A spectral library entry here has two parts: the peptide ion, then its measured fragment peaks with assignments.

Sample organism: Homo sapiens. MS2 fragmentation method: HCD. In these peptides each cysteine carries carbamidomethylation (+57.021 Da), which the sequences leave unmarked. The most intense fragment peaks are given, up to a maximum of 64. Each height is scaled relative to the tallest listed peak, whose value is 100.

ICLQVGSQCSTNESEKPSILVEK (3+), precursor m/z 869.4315
120.081 → 7
129.102 → 24 <y1-H2O>
130.086 → 5 <y1-NH3>
131.118 → 40
133.043 → 9 <imm C(cam)>
136.075 → 3
147.113 → 15 <y1>
157.133 → 8
175.118 → 3
183.113 → 7
200.139 → 7 <internal QV-CO>
216.098 → 3 <internal SQ>
219.149 → 7
225.123 → 3
226.118 → 6
228.133 → 3 <internal QV>
242.149 → 23 <internal LQ>
246.127 → 31 <a2>
257.095 → 14
258.145 → 13 <y2-H2O>
274.121 → 100 <b2>
276.154 → 13 <y2>
296.197 → 18
341.218 → 7 <internal LQV>
375.222 → 14 <y3>
387.207 → 18 <b3>
402.180 → 24 <internal CLQ>
404.231 → 9
488.308 → 15 <y4>
501.247 → 10 <internal CLQV>
515.262 → 12 <b4>
605.294 → 3
614.331 → 8 <b5>
646.345 → 7
688.837 → 6
746.356 → 10
780.906 → 4 <y14 2+>
785.475 → 33 <y7>
819.889 → 3
860.921 → 14 <y15 2+>
913.563 → 10 <y8>
916.429 → 3 <y16-NH3 2+>
968.466 → 10 <y17 2+>
987.963 → 3 <y18-H2O 2+>
988.475 → 9 <y18-NH3 2+>
996.979 → 54 <y18 2+>
1038.012 → 7 <y19-NH3 2+>
1038.500 → 3
1042.614 → 3 <y9>
1046.515 → 36 <y19 2+>
1101.543 → 4 <y20-H2O 2+>
1102.033 → 20 <y20-NH3 2+>
1110.549 → 8 <y20 2+>
1111.042 → 14 <y20 2+ 13C>
1129.647 → 12 <y10>
1130.635 → 6
1133.559 → 7
1167.084 → 12 <y21 2+>
1248.576 → 15
1258.687 → 3 <y11>
1372.748 → 3
1473.769 → 3 <y13>
1491.692 → 3
1561.797 → 6
Estimated confidence: 99%

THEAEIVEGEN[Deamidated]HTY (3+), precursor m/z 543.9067
102.055 → 20 <imm E>
110.072 → 17 <imm H>
120.081 → 4
129.103 → 5
136.076 → 14 <imm Y>
137.117 → 5
169.061 → 3 <internal EG-H2O>
177.087 → 3
182.081 → 8 <y1>
185.165 → 5 <internal IV-CO>
187.072 → 4 <internal EG>
197.129 → 5
201.124 → 9 <internal VE-CO>
213.159 → 3 <internal IV>
215.139 → 3
225.099 → 4 <internal N[Deamidated]H-CO>
229.118 → 9 <internal VE>
239.114 → 22 <b2>
253.093 → 8 <internal N[Deamidated]H>
327.167 → 3
368.156 → 13 <b3>
378.203 → 4
402.177 → 7 <y3-H2O>
405.216 → 5
411.158 → 3
420.189 → 8 <y3>
439.154 → 6 <internal GEN[Deamidated]H>
439.199 → 4
467.190 → 3 <internal HEAE>
517.202 → 4 <y4-H2O>
522.197 → 6
535.212 → 9 <y4>
536.274 → 10
540.200 → 12
550.179 → 4
568.237 → 66 <b5>
612.205 → 3
633.225 → 4
646.243 → 3 <y5-H2O>
651.236 → 10
653.327 → 10 <a6>
663.309 → 13 <b6-H2O>
664.251 → 3 <y5>
667.296 → 4
669.245 → 9
681.320 → 100 <b6>
690.811 → 3
703.267 → 11 <y6-H2O>
704.259 → 4
712.372 → 16
721.278 → 43 <y6>
752.398 → 4 <a7>
762.368 → 3
780.388 → 21 <b7>
814.299 → 7
832.310 → 32 <y7-H2O>
850.320 → 45 <y7>
851.306 → 18
874.377 → 5
879.388 → 3
908.494 → 6
949.391 → 7 <y8>
952.477 → 6
962.466 → 3
Estimated confidence: 99%

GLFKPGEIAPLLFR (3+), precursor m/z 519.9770
116.070 → 1
120.080 → 17 <imm F>
129.102 → 29
141.101 → 3 <internal AP-CO>
143.106 → 1
143.117 → 30 <a2>
149.044 → 6
149.095 → 1
155.080 → 3 <internal PG>
158.092 → 1 <y1-NH3>
160.096 → 1
165.101 → 1
167.055 → 15
169.096 → 2 <internal AP>
171.112 → 6 <b2>
175.118 → 14 <y1>
183.148 → 22 <internal PL-CO>
211.143 → 13 <internal PL>
223.062 → 2
225.043 → 2
233.163 → 1
239.094 → 3
273.158 → 1
276.169 → 10 <internal FK>
281.049 → 4
284.123 → 13 <internal PGE>
299.060 → 49
301.057 → 1
305.158 → 4 <y2-NH3>
318.180 → 4 <b3>
322.186 → 8 <y2>
323.207 → 34 <y5 2+>
324.230 → 5 <internal PLL>
344.974 → 9
359.027 → 6
365.198 → 1 <b7 2+>
367.197 → 3
369.210 → 4
397.206 → 8 <internal PGEI>
412.217 → 8 <internal KPGE>
415.036 → 8
416.032 → 5
418.241 → 4 <y3-NH3>
435.269 → 30 <y3>
446.276 → 1 <b4>
459.209 → 1
468.243 → 6 <internal PGEIA>
525.301 → 8
548.353 → 23 <y4>
556.825 → 3 <y10 2+>
559.285 → 7
596.341 → 5
628.379 → 3 <y5-NH3>
645.405 → 100 <y5>
672.368 → 5
716.442 → 12 <y6>
729.391 → 33 <b7>
731.403 → 1
743.402 → 3
829.528 → 1 <y7>
842.474 → 18 <b8>
913.505 → 4 <b9>
1015.587 → 1 <y9>
1112.647 → 5 <y10>
Estimated confidence: 99%

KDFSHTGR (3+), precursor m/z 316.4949
70.066 → 6
72.082 → 8
74.061 → 2 <imm T>
84.045 → 4
84.081 → 100 <imm K-NH3>
86.097 → 9
88.040 → 3 <imm D>
101.108 → 1 <a1>
102.055 → 1
110.072 → 19 <imm H>
120.081 → 5 <imm F>
129.066 → 1
129.102 → 12
130.087 → 2
147.113 → 3
158.092 → 2 <y1-NH3>
175.119 → 9 <y1>
183.113 → 1
189.087 → 2
199.108 → 2
214.635 → 2
225.098 → 2 <internal SH>
226.622 → 4 <y4-H2O 2+>
227.103 → 2 <b2-NH3>
228.632 → 2
232.140 → 7 <y2>
235.108 → 19 <internal FS>
235.627 → 8 <y4 2+>
240.098 → 2
262.150 → 5
263.103 → 6 <internal DF>
264.169 → 12
270.138 → 7 <y5-H2O 2+>
274.188 → 2
279.143 → 12 <y5 2+>
285.637 → 8
294.150 → 2
299.148 → 2
299.634 → 2 <b5-NH3 2+>
304.816 → 16
307.174 → 10
310.491 → 4 <prec-H2O 3+>
310.819 → 19 <prec-NH3 3+>
333.188 → 22 <y3>
343.671 → 4 <y6-H2O 2+>
352.677 → 7 <y6 2+>
357.670 → 2
363.214 → 1
375.234 → 3
392.674 → 2
401.186 → 12 <y7-H2O 2+>
402.246 → 2
410.191 → 22 <y7 2+>
452.235 → 2 <y4-H2O>
456.254 → 1
459.200 → 2
470.248 → 6 <y4>
539.268 → 4 <y5-H2O>
557.280 → 12 <y5>
Estimated confidence: 99%

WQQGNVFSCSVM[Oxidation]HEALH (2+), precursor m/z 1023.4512
110.071 → 38 <imm H>
130.065 → 8
132.080 → 6
156.076 → 100 <y1>
159.091 → 78 <imm W>
170.060 → 28
186.088 → 7 <internal QG>
187.086 → 11
204.113 → 29
215.118 → 6
240.097 → 6
257.124 → 7 <internal QQ>
269.160 → 19 <y2>
283.103 → 9
287.150 → 9 <a2>
298.118 → 47 <b2-NH3>
300.129 → 14 <internal QGN>
315.144 → 53 <b2>
340.197 → 15 <y3>
354.176 → 11
367.140 → 6
382.171 → 13
399.198 → 11 <internal QGNV>
409.149 → 8
411.161 → 7
426.175 → 7 <b3-NH3>
443.203 → 13 <b3>
451.229 → 9 <y4-H2O>
469.240 → 10 <y4>
510.230 → 15
569.247 → 7
580.215 → 8
597.240 → 14 <b5-NH3>
598.257 → 7
606.298 → 21 <y5>
614.268 → 6 <b5>
668.313 → 7
679.285 → 6
689.335 → 12 <y6-CH4SO>
696.309 → 15 <b6-NH3>
713.334 → 13 <b6>
753.333 → 14 <y6>
825.868 → 7
857.377 → 6 <y15-H2O 2+>
857.869 → 12 <y15-NH3 2+>
939.432 → 9 <y8>
982.937 → 10
991.451 → 8 <prec-CH4SO 2+>
1014.938 → 8 <prec-NH3 2+>
1031.424 → 8
1035.466 → 6 <y9-CH4SO>
1099.462 → 9 <y9>
1114.491 → 7
1122.496 → 20 <y10-CH4SO>
1178.492 → 11
1186.496 → 27 <y10>
1269.566 → 25 <y11-CH4SO>
1333.565 → 35 <y11>
1368.642 → 7 <y12-CH4SO>
1432.632 → 7 <y12>
1539.694 → 11 <y14-CH4SO>
1603.704 → 10 <y14>
1650.725 → 7
1714.730 → 7 <y15-NH3>
Estimated confidence: 99%